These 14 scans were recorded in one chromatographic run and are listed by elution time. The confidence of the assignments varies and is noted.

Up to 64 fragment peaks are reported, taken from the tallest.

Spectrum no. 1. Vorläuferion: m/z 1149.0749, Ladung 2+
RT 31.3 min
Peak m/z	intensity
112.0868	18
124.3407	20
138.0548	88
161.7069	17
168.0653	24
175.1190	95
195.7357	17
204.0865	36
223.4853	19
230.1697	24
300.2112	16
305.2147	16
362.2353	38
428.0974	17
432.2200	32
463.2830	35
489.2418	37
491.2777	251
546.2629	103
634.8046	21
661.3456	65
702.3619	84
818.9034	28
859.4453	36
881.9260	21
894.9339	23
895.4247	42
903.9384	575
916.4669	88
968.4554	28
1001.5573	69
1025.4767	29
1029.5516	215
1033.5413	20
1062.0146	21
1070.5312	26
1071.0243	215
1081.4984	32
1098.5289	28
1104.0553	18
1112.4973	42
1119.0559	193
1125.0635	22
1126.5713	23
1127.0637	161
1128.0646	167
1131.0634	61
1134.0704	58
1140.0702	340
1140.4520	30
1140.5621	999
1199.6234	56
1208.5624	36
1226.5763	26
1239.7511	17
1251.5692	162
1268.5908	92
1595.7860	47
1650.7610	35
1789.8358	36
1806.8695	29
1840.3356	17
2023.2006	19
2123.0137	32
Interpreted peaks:
  175.12 y1
  432.22 y4
  489.24 y5
  546.26 y6
  702.36 y7
  1098.53 y11
  1268.59 y13
  634.80 y13++
  818.90 y17++
  1806.87 y19
  903.94 y19++
  968.46 y20++
  362.24 b1
  491.28 b2
  661.35 b4
  859.45 b6
  916.47 b7
  1029.55 b8
  1199.62 b10
  1595.79 b14
  2123.01 b20
  1062.01 b20++
  1081.50 y11-NH3
  1251.57 y13-NH3
  1789.84 y19-NH3
  894.93 y19-H2O++
  895.42 y19-NH3++
  463.28 a2
  1001.56 a8
  1140.07 parent-H2O++
  1140.56 parent-NH3++
  112.09 Imm-R-NH3
  305.21 cleaved tag
Proposed peptides:
1. [+304.2071]-GEP[+15.9949]GPTGLP[+15.9949]GPP[+15.9949]GERGGP[+15.9949]GSR [0.70]

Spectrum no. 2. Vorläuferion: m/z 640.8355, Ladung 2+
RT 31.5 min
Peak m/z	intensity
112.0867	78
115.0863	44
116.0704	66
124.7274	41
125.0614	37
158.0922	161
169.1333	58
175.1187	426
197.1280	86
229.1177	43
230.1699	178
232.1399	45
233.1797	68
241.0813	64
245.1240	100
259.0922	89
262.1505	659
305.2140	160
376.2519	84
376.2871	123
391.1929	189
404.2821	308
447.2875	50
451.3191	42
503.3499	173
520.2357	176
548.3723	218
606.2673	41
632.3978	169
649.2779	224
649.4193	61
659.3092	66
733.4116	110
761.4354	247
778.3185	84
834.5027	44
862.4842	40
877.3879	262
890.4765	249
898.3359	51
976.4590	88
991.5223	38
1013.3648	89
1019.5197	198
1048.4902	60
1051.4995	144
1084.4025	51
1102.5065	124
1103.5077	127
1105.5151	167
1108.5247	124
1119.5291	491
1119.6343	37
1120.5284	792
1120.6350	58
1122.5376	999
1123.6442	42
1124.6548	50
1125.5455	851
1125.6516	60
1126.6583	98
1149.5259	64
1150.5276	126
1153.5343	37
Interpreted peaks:
  175.12 y1
  262.15 y2
  391.19 y3
  520.24 y4
  649.28 y5
  778.32 y6
  877.39 y7
  404.28 b1
  503.35 b2
  632.40 b3
  761.44 b4
  890.48 b5
  1019.52 b6
  158.09 y1-NH3
  245.12 y2-NH3
  376.29 a1
  862.48 a5
  991.52 a6
  112.09 Imm-R-NH3
  305.21 cleaved tag
Proposed peptides:
1. [+304.2071]-VVEEQ[+0.9840]ESR [0.99]
Formula: C47[13C]7H90N12[15N]2O21
Precursor error: -1.3 ppm
Matched intensity: 39%

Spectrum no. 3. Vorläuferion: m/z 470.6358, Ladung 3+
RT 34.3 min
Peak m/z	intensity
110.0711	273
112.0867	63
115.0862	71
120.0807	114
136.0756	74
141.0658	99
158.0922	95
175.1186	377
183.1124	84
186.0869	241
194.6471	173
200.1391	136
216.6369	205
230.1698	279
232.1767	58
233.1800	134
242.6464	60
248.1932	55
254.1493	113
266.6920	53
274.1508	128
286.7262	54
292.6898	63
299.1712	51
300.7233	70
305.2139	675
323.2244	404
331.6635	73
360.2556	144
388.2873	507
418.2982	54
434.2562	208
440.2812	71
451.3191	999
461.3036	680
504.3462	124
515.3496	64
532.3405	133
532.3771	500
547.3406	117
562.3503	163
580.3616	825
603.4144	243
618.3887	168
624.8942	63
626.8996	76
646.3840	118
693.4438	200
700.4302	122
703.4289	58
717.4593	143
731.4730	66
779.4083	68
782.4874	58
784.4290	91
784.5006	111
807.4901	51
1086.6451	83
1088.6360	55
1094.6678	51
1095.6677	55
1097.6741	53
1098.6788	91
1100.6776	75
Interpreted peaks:
  451.32 y1
  580.36 y2
  693.44 y3
  807.49 y4
  532.38 b2
  266.69 b2++
  603.41 b3
  717.46 b4
  562.35 y2-H2O
  515.35 b2-NH3
  700.43 b4-NH3
  299.17 internal ANL
  618.39 internal K[+304.2071]AN
  731.47 internal K[+304.2071]ANL
  305.21 cleaved tag
Proposed peptides:
1. VK[+304.2071]ANLEK[+304.2071] [0.98]
Formula: C51[13C]14H114N12[15N]4O17
Precursor error: -3.1 ppm
Matched intensity: 39%
Source protein: Myosin-9 (MYH9, P35579)
Position in protein: 1211-1217

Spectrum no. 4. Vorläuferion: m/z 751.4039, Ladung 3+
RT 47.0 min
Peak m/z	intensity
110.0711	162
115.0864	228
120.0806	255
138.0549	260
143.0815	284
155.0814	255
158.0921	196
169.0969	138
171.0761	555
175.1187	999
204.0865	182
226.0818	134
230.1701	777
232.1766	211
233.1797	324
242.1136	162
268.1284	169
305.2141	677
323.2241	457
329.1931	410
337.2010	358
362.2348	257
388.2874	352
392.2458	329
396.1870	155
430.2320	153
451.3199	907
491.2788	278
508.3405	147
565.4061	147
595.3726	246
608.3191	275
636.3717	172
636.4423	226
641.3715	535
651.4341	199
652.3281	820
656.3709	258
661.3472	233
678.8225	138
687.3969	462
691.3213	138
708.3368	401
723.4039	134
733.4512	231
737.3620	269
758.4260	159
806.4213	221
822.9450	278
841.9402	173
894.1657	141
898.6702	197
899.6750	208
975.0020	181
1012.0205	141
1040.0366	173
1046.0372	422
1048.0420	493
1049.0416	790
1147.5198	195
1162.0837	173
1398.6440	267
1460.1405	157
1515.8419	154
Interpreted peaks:
  175.12 y1
  329.19 y3
  641.37 y6
  1515.84 y11
  758.43 y11++
  822.95 y12++
  392.25 b1
  608.32 b3
  737.36 b4
  806.42 b9++
  841.94 b10++
  158.09 y1-NH3
  305.21 cleaved tag
Proposed peptides:
1. [+304.2071]-STDEPSE[+14.0157]K[+304.2071]DALQPGR [0.45]
2. [+304.2071]-STDEPSEK[+304.2071]D[+14.0157]ALQPGR [0.40]
The fragments leave the site open.
Source protein: Fructose-1,6-bisphosphatase 1 (FBP1, P09467)
Position in protein: 144-158

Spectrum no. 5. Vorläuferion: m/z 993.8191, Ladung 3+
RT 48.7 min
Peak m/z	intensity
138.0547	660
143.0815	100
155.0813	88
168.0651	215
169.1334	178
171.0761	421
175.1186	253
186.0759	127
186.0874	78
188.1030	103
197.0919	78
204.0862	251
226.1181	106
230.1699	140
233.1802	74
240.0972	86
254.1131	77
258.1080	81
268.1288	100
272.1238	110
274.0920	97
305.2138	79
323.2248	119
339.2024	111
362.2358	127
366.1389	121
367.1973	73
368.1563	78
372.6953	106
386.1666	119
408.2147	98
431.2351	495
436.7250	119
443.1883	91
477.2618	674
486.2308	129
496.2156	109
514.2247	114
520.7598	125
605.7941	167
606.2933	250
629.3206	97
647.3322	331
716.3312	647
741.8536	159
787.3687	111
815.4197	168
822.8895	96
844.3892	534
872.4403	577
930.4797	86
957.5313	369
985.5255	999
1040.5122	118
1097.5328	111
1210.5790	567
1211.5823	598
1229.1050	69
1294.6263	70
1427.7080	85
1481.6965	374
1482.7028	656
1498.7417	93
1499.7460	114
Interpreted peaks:
  175.12 y1
  431.24 y4
  716.33 y7
  787.37 y8
  844.39 y9
  1040.51 y11
  520.76 y11++
  1097.53 y12
  1210.58 y13
  605.79 y13++
  1481.70 y16
  362.24 b1
  477.26 b2
  647.33 b4
  815.42 b6
  872.44 b7
  985.53 b8
  1427.71 b13
  1498.74 b14
  629.32 b4-H2O
  957.53 a8
  143.08 internal P[+15.9949]G-CO
  155.08 internal GP
  171.08 internal P[+15.9949]G
  186.09 internal QG
  226.12 internal GPA
  240.10 internal P[+15.9949]GS-H2O
  254.11 internal P[+15.9949]GT-H2O
  258.11 internal P[+15.9949]GS
  268.13 internal P[+15.9949]GP
  272.12 internal P[+15.9949]GT
  339.20 internal PAGL
  367.20 internal P[+15.9949]GPV
  386.17 internal P[+15.9949]GSQ
  443.19 internal P[+15.9949]GSQG
  514.22 internal P[+15.9949]GSQGA
  305.21 cleaved tag
  606.29 y13++ M+1
  1211.58 y13 M+1
  1482.70 y16 M+1
  1499.75 b14 M+1
Proposed peptides:
1. [+304.2071]-GDP[+15.9949]GPAGLP[+15.9949]GSQGAP[+15.9949]GTP[+15.9949]GPVGAP[+15.9949]GDAGQR [0.75]

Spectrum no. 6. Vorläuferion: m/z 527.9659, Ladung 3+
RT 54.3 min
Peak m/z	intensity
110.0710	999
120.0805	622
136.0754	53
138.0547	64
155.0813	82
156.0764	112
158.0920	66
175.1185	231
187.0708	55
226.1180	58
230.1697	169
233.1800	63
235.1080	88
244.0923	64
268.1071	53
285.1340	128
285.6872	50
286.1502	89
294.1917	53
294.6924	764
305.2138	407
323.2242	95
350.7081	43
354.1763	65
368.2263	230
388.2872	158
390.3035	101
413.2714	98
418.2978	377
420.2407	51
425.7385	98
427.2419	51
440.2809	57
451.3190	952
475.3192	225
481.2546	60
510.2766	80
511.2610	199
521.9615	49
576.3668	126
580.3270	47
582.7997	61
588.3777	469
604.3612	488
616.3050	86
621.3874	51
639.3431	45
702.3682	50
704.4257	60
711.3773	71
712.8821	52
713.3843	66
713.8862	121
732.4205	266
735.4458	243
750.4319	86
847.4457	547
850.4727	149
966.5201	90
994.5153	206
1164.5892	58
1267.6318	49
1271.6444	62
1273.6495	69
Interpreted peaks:
  451.32 y1
  588.38 y2
  294.69 y2++
  735.45 y3
  368.23 y3++
  850.47 y4
  425.74 y4++
  1164.59 y7
  582.80 y7++
  418.30 b1
  475.32 b2
  604.36 b3
  732.42 b4
  847.45 b5
  994.52 b6
  481.25 y5-NH3++
  390.30 a1
  576.37 a3
  704.43 a4
  966.52 a6
  521.96 parent-H2O+++
  187.07 internal GE
  244.09 internal QN[+0.9840]
  285.13 internal FH
  110.07 Imm-H
  120.08 Imm-F
  305.21 cleaved tag
Proposed peptides:
1. [+304.2071]-LGEQN[+0.9840]FHK[+304.2071] [0.99]
Formula: C59[13C]14H114N14[15N]4O20
Precursor error: -3.1 ppm
Matched intensity: 73%
Source protein: Collagen alpha-2(VI) chain (COL6A2, P12110)
Position in protein: 844-851

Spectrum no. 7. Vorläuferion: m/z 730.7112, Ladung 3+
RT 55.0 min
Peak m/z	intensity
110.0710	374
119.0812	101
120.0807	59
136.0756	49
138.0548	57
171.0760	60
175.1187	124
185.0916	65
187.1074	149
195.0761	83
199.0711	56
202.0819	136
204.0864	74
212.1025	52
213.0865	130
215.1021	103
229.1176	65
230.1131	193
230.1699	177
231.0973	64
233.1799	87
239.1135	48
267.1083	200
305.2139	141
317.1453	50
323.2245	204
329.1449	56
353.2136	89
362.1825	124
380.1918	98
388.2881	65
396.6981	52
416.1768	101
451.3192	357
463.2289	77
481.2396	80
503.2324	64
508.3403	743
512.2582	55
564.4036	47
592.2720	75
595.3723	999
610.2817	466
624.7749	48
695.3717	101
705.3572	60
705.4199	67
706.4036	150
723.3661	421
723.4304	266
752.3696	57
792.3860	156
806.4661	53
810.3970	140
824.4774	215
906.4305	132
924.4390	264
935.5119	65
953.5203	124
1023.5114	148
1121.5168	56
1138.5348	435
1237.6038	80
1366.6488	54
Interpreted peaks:
  451.32 y1
  508.34 y2
  595.37 y3
  723.43 y4
  824.48 y5
  953.52 y6
  267.11 b2
  380.19 b3
  481.24 b4
  610.28 b5
  723.37 b6
  362.18 b6++
  810.40 b7
  924.44 b8
  1023.51 b9
  512.26 b9++
  1138.53 b10
  1237.60 b11
  1366.65 b12
  705.42 y4-H2O
  706.40 y4-NH3
  353.21 y4-H2O++
  806.47 y5-H2O
  935.51 y6-H2O
  463.23 b4-H2O
  592.27 b5-H2O
  705.36 b6-H2O
  792.39 b7-H2O
  396.70 b7-H2O++
  906.43 b8-H2O
  1121.52 b10-NH3
  239.11 a2
  695.37 a6
  187.11 internal VD-CO
  202.08 internal SN
  212.10 internal TQ-H2O
  213.09 internal TE-H2O
  215.10 internal VD
  229.12 internal VE
  230.11 internal TQ
  231.10 internal TE
  317.15 internal TQS
  329.14 internal NVD
  416.18 internal SNVD
  110.07 Imm-H
  305.21 cleaved tag
Proposed peptides:
1. HELTEISNVDVETQSGK[+304.2071] [0.99]
Formula: C86[13C]7H153N23[15N]2O35
Precursor error: -0.9 ppm
Matched intensity: 85%
Source protein: Neuroblast differentiation-associated protein AHNAK (AHNAK, Q09666)
Position in protein: 187-203

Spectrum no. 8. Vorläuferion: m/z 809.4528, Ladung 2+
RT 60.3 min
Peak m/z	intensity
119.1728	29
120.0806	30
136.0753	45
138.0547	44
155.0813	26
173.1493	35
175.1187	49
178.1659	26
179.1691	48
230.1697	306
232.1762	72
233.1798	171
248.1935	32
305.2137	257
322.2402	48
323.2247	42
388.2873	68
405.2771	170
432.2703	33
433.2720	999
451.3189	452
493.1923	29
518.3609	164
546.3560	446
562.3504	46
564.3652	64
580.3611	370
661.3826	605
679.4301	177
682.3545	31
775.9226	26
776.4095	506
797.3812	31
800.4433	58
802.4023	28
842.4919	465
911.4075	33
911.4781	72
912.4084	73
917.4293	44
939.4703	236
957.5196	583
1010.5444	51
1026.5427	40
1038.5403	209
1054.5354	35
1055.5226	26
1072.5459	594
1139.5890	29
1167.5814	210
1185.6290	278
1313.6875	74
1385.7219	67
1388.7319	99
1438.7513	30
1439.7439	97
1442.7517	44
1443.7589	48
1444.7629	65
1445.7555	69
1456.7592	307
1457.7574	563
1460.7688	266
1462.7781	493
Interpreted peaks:
  451.32 y1
  580.36 y2
  679.43 y3
  842.49 y4
  957.52 y5
  1072.55 y6
  1185.63 y7
  433.27 b1
  546.36 b2
  661.38 b3
  776.41 b4
  939.47 b5
  1038.54 b6
  1167.58 b7
  562.35 y2-H2O
  1054.54 y6-H2O
  1055.52 y6-NH3
  405.28 a1
  518.36 a2
  911.48 a5
  1010.54 a6
  1139.59 a7
  800.44 parent-H2O++
  493.19 internal N[+0.9840]DYV
  136.08 Imm-Y
  305.21 cleaved tag
Proposed peptides:
1. [+304.2071]-QIN[+0.9840]DYVEK[+304.2071] [0.99]
Formula: C60[13C]14H118N12[15N]4O23
Precursor error: +0.2 ppm
Matched intensity: 66%
Source protein: Alpha-1-antitrypsin (SERPINA1, P01009)
Position in protein: 180-187

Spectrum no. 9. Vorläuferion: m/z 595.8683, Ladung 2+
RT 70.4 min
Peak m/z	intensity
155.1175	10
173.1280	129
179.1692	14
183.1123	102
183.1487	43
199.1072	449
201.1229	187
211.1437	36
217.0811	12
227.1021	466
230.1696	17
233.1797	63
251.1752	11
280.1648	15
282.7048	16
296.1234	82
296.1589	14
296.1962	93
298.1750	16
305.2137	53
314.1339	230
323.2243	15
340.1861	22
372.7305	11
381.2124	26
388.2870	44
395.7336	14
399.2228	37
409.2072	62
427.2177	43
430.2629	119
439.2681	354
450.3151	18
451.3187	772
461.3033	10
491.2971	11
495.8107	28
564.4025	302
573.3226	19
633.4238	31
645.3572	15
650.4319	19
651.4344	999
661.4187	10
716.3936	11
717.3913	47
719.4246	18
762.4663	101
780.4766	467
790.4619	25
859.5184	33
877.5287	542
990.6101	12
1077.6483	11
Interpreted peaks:
  451.32 y1
  564.40 y2
  651.43 y3
  780.48 y4
  877.53 y5
  439.27 y5++
  990.61 y6
  495.81 y6++
  1077.65 y7
  201.12 b2
  633.42 y3-H2O
  762.47 y4-H2O
  859.52 y5-H2O
  430.26 y5-H2O++
  183.11 b2-H2O
  296.20 b3-H2O
  173.13 a2
  183.15 internal LP-CO
  199.11 internal PE-CO
  211.14 internal LP
  217.08 internal ES
  227.10 internal PE
  280.16 internal SLP-H2O
  296.12 internal PES-H2O
  298.18 internal SLP
  314.13 internal PES
  340.19 internal LPE
  427.22 internal SLPE
  305.21 cleaved tag
Proposed peptides:
1. ISLPESLK[+304.2071] [0.99]
Formula: C48[13C]7H96N10[15N]2O16
Precursor error: -1.9 ppm
Matched intensity: 91%

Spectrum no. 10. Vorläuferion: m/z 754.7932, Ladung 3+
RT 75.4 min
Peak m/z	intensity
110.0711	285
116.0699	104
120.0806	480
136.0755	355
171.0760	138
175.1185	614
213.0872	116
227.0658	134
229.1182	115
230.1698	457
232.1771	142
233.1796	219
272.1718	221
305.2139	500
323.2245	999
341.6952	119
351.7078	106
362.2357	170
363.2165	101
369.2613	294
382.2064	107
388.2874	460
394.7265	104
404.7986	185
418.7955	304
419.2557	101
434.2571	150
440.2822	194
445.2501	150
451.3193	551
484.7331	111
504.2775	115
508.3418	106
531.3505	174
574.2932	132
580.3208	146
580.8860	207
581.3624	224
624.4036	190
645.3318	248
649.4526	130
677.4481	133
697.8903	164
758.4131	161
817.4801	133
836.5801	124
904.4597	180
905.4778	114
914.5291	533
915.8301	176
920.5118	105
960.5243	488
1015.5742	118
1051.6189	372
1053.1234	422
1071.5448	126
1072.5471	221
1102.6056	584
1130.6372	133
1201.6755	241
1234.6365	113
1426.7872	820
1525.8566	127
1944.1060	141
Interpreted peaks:
  175.12 y1
  504.28 y4
  817.48 y7
  914.53 y8
  1015.57 y9
  1102.61 y10
  1201.68 y11
  1426.79 y13
  1525.86 y14
  369.26 b1++
  836.58 b2
  418.80 b2++
  531.35 b4++
  580.89 b5++
  624.40 b6++
  305.21 cleaved tag
Proposed peptides:
1. [+304.2071]-K[+304.2071]VPQVSTPTLVE[+14.0157]VSR [0.85]
Formula: C89[13C]14H178N22[15N]4O29
Precursor error: -1.2 ppm
Matched intensity: 33%

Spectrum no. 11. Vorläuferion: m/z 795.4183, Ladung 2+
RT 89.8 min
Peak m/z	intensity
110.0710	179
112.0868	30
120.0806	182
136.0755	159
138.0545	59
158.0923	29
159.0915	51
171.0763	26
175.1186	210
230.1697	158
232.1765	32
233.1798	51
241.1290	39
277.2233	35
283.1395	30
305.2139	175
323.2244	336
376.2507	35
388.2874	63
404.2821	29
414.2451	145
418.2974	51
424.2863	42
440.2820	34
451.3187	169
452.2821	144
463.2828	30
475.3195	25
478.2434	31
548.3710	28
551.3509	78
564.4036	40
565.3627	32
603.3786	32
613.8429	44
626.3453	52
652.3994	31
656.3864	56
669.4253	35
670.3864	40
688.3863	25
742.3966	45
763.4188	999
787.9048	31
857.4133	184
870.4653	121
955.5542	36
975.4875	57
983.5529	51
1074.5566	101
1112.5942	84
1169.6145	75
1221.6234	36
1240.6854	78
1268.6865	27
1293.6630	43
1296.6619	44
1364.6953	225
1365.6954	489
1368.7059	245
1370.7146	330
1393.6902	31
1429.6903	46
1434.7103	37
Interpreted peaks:
  175.12 y1
  478.24 y4
  452.28 b1
  551.35 b2
  652.40 b3
  870.47 b4
  983.55 b5
  1112.59 b6
  1169.61 b7
  1268.69 b8
  158.09 y1-NH3
  414.25 y4-CH4SO
  975.49 y8-CH4SO
  1074.56 y9-CH4SO
  424.29 a1
  955.55 a5
  1240.69 a8
  763.42 parent-CH4SO++
  112.09 Imm-R-NH3
  120.08 Imm-F
  159.09 Imm-W
  305.21 cleaved tag
Proposed peptides:
1. [+304.2071]-FVTW[+31.9898]IEGVM[+15.9949]R [0.90]
Formula: C66[13C]7H113N15[15N]2O20S
Precursor error: -1.5 ppm
Matched intensity: 43%
Source protein: Plasminogen (PLG, P00747)
Position in protein: 799-808

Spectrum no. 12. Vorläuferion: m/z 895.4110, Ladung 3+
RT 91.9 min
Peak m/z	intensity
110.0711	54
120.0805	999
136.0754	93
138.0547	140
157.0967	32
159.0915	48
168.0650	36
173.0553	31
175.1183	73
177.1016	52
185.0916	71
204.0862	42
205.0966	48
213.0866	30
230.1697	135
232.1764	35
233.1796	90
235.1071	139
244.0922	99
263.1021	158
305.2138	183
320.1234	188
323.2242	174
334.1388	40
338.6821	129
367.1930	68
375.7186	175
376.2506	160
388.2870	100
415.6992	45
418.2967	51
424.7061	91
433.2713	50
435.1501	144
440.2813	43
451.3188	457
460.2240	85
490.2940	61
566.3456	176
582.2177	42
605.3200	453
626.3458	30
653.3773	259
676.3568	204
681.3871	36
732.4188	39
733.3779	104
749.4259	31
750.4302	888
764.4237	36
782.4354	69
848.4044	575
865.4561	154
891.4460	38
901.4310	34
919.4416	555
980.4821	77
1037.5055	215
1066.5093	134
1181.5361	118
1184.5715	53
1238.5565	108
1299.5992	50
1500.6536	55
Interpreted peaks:
  451.32 y1
  566.35 y2
  653.38 y3
  750.43 y4
  375.72 y4++
  865.46 y5
  980.48 y6
  1037.51 y7
  1184.57 y8
  1299.60 y9
  376.25 b1
  433.27 b2
  490.29 b3
  605.32 b4
  676.36 b5
  733.38 b6
  848.40 b7
  919.44 b8
  1066.51 b9
  1181.54 b10
  1238.56 b11
  1500.65 b13
  732.42 y4-H2O
  901.43 b8-H2O
  891.45 a8
  157.10 internal PS-CO
  173.06 internal GD
  177.10 internal GF-CO
  185.09 internal PS
  205.10 internal GF
  213.09 internal DP
  235.11 internal FD-CO
  244.09 internal GDA
  263.10 internal FD
  320.12 internal FDG
  334.14 internal DAF
  435.15 internal DGFD
  120.08 Imm-F
  305.21 cleaved tag
Proposed peptides:
1. [+304.2071]-AGGDAGDAFDGFDFGDDPSDK[+304.2071] [0.99]
Formula: C104[13C]14H168N24[15N]4O43
Precursor error: -2.2 ppm
Matched intensity: 81%
Source protein: Fibrinogen gamma chain (FGG, P02679)
Position in protein: 308-328

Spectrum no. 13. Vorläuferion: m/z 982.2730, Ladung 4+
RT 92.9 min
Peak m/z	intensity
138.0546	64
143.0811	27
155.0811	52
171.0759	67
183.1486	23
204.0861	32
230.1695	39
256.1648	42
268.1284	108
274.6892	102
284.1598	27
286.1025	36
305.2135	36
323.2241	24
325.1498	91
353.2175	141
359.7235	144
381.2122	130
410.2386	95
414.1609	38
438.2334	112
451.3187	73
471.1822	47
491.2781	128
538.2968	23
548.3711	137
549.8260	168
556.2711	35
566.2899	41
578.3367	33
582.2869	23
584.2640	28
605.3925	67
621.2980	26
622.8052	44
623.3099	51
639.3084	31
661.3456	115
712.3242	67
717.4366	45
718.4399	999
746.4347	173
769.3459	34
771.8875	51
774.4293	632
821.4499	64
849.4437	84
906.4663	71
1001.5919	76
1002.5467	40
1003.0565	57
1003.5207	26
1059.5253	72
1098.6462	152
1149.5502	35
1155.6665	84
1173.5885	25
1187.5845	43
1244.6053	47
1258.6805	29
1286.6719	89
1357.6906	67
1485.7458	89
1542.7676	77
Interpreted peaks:
  451.32 y1
  548.37 y2
  274.69 y2++
  605.39 y3
  718.44 y4
  359.72 y4++
  1001.59 y7
  1098.65 y8
  549.83 y8++
  1155.67 y9
  578.34 y9++
  1002.55 y19++
  491.28 b2
  661.35 b4
  774.43 b5
  1059.53 b8
  1187.58 b9
  1244.61 b10
  1357.69 b11
  1485.75 b12
  1542.77 b13
  746.43 a5
  143.08 internal P[+15.9949]G-CO
  155.08 internal GP
  171.08 internal P[+15.9949]G
  268.13 internal GPP[+15.9949]
  284.16 internal P[+15.9949]GI
  286.10 internal P[+15.9949]GD
  325.15 internal GPP[+15.9949]G
  381.21 internal PP[+15.9949]GI
  414.16 internal P[+15.9949]GDQ
  471.18 internal P[+15.9949]GDQG
  584.26 internal P[+15.9949]GDQGL
  305.21 cleaved tag
  1003.06 y19++ M+1
Proposed peptides:
1. [+304.2071]-GEP[+15.9949]GIP[+15.9949]GDQGLQGPP[+15.9949]GIP[+15.9949]GIGGPSGPIGPP[+15.9949]GIP[+15.9949]GPK[+304.2071] [0.35]

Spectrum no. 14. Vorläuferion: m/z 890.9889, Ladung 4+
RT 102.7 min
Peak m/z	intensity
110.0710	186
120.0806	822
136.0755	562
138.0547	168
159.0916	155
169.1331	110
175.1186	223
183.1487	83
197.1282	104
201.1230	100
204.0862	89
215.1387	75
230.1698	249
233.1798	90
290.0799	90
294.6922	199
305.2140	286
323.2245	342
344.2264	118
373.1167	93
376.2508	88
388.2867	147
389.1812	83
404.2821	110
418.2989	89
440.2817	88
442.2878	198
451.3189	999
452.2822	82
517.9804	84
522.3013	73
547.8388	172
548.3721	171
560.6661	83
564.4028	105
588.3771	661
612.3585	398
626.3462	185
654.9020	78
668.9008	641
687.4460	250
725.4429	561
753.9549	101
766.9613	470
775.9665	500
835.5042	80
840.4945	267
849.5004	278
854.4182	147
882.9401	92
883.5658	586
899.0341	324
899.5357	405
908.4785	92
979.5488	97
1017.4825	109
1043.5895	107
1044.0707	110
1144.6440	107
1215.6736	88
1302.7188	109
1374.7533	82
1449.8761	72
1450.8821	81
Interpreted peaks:
  451.32 y1
  588.38 y2
  294.69 y2++
  687.45 y3
  344.23 y3++
  883.57 y5
  442.29 y5++
  1043.59 y6
  522.30 y6++
  1144.64 y7
  1215.67 y8
  1302.72 y9
  547.84 b4++
  612.36 b5++
  668.90 b6++
  1449.88 b7
  725.44 b7++
  775.97 b8++
  849.50 b9++
  899.03 b10++
  766.96 b8-H2O++
  840.49 b9-H2O++
  169.13 internal PV-CO
  197.13 internal PV
  215.14 internal IT
  290.08 internal C[+57.0215]E
  110.07 Imm-H
  120.08 Imm-F
  305.21 cleaved tag
  899.54 b10++ M+1
  1450.88 b7 M+1
Proposed peptides:
1. [+304.2071]-K[+304.2071]IEDELITFVC[+57.0215]ETASATC[+57.0215]PVVHK[+304.2071] isolated at M+1 [0.99]
Formula: C139[13C]21H262N32[15N]6O47S2
Matched intensity: 68%
Source protein: Collagen alpha-1(XIV) chain (COL14A1, Q05707)
Position in protein: 1200-1222

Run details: Material from Homo sapiens was analysed. Protease: trypsin. Instrument: Orbitrap Exploris 480 (fragmentation by HCD).